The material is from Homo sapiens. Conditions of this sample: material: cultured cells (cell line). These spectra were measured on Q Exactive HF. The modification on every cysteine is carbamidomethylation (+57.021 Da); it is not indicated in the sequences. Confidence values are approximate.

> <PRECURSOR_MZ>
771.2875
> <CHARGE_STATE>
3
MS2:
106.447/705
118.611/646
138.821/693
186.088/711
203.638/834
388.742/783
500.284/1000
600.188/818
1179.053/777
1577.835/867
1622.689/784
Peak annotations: no ion series assigned
Potential peptides: unidentified
Observed mass: 2310.841 Da